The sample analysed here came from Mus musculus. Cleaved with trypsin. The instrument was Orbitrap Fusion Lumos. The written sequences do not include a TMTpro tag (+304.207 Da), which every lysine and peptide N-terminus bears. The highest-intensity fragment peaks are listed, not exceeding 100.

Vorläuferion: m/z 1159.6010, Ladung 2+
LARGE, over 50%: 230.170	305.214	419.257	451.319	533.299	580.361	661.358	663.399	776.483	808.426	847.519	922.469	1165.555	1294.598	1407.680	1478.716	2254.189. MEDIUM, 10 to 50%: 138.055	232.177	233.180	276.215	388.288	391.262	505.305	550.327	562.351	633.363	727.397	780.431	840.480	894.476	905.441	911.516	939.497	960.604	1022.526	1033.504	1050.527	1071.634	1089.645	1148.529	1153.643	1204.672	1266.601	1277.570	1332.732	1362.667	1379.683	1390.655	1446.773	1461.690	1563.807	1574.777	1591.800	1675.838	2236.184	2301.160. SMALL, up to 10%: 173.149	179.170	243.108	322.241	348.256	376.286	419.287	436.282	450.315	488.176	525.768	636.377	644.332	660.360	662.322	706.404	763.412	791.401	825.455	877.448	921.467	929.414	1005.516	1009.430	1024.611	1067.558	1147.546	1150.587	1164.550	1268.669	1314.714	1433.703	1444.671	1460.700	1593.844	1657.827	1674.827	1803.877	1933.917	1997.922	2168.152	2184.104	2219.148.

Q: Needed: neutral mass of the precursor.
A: Neutral mass = 2 × (m/z − 1.00728) = 2317.187 Da.

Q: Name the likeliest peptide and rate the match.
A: NNQFNQDELALM[Oxidation]EK 99%

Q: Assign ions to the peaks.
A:
m/z 661.358: b3
m/z 451.319: y1
m/z 663.399: y3-CH4SO
m/z 1165.555: b7
m/z 1294.598: b8
m/z 776.483: y4-CH4SO
m/z 808.426: b4
m/z 1478.716: b10
m/z 580.361: y2
m/z 847.519: y5-CH4SO
m/z 922.469: b5
m/z 419.257: b1
m/z 305.214: whole tag
m/z 533.299: b2
m/z 1407.680: b9
m/z 780.431: a4
m/z 1050.527: b6
m/z 960.604: y6-CH4SO
m/z 633.363: a3
m/z 1089.645: y7-CH4SO
m/z 1148.529: b7-NH3
m/z 727.397: y3
m/z 840.480: y4
m/z 911.516: y5
m/z 1277.570: b8-NH3
m/z 1591.800: b11
m/z 1461.690: b10-NH3
m/z 1204.672: y8-CH4SO
m/z 505.305: a2
m/z 1390.655: b9-NH3
m/z 1379.683: a9
m/z 1266.601: a8
m/z 1332.732: y9-CH4SO
m/z 1446.773: y10-CH4SO
m/z 1574.777: b11-NH3
m/z 905.441: b5-NH3
m/z 562.351: y2-H2O
m/z 1022.526: a6
m/z 1033.504: b6-NH3
m/z 1153.643: y7
m/z 894.476: a5
m/z 391.262: a1
m/z 1563.807: a11
m/z 1593.844: y11-CH4SO
m/z 243.108: int. NQ
m/z 791.401: b4-NH3
m/z 1024.611: y6
m/z 644.332: b3-NH3
m/z 1803.877: b13-CH4SO
m/z 1657.827: y11
m/z 1147.546: b7-H2O
m/z 1674.827: b12-CH4SO
m/z 1268.669: y8
m/z 1150.587: p-H2O++
m/z 1460.700: b10-H2O

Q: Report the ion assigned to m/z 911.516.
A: The peak at m/z 911.516 is assigned to y5, which represents the last 5 residues (ALMEK), charge 1+.

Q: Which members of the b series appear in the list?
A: b1, b2, b3, b4, b5, b6, b7, b8, b9, b10 and b11.

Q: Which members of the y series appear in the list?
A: y1, y2, y3, y4, y5, y6, y7, y8 and y11.

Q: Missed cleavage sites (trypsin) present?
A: There are none.